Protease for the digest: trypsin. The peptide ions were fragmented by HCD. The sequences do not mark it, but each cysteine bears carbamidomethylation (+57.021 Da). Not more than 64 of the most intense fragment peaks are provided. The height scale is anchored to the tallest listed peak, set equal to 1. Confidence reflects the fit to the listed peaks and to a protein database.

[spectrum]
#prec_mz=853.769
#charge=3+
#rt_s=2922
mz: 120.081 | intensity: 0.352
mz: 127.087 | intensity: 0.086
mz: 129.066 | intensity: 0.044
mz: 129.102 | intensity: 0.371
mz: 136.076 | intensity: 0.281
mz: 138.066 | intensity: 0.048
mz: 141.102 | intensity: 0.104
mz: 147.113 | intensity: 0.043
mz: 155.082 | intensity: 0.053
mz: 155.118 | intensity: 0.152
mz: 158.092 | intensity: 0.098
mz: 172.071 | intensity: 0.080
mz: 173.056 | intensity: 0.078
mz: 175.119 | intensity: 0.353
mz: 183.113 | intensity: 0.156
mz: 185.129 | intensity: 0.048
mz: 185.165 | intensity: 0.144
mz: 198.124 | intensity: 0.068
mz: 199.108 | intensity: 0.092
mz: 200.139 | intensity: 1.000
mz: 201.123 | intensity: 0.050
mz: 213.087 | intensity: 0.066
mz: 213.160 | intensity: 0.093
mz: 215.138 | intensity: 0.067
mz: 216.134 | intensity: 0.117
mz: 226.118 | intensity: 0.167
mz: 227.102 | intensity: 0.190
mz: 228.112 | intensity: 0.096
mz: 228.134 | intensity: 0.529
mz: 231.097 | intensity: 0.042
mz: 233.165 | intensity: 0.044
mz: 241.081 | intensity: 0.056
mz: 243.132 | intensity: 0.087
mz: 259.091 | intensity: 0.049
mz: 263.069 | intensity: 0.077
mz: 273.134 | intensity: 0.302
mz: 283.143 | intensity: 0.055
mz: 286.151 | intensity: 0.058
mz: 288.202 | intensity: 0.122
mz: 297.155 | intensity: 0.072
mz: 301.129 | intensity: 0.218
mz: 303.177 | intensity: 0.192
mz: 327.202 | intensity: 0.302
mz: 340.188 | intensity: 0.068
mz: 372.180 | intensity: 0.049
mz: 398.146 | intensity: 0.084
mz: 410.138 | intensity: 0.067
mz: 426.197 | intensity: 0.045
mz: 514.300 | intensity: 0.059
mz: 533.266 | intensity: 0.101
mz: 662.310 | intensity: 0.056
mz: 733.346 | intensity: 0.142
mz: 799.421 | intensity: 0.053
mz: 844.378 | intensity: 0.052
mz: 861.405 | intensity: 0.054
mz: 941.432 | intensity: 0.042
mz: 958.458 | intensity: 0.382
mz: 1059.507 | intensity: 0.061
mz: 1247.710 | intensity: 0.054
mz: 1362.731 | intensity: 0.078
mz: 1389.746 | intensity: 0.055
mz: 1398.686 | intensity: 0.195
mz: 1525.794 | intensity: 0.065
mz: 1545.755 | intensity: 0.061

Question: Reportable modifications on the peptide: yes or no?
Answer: Nope.

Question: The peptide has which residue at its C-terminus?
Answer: R = arginine.

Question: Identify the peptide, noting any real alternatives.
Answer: NIVIEETSKFPELTPQAETEQR (confidence 0.99)

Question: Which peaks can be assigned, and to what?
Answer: 120.081 imm. F | 158.092 y1-NH3 | 175.119 y1 | 185.165 int(IV-CO) | 198.124 int(PQ-CO) | 199.108 int(TP) | 200.139 a2 | 213.087 int(ET-H2O) | 213.160 int(IV) | 215.138 int(LT) | 216.134 int(SK) | 226.118 int(PQ) | 227.102 int(PE) | 228.134 b2 | 231.097 int(ET) | 241.081 int(EE-H2O) | 243.132 int(IE) | 259.091 int(EE) | 286.151 y2-NH3 | 297.155 int(PQA) | 303.177 y2 | 327.202 b3 | 340.188 int(PEL) | 426.197 int(PQAE) | 533.266 y4 | 662.310 y5 | 733.346 y6 | 799.421 b7 | 844.378 y7-NH3 | 861.405 y7 | 941.432 y8-NH3 | 958.458 y8 | 1059.507 y9 | 1398.686 y12 | 1545.755 y13

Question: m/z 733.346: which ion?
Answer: Peak m/z 733.346 -> y6: the last 6 residues (AETEQR), charge 1+.

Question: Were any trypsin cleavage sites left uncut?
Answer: Number missed: 1, directly after K9.

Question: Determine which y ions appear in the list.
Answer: y1, y2, y4, y5, y6, y7, y8, y9, y12 and y13.

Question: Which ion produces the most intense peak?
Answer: The peak at m/z 200.139 comes from a2, that is, the first 2 residues (NI), charge 1+, minus CO.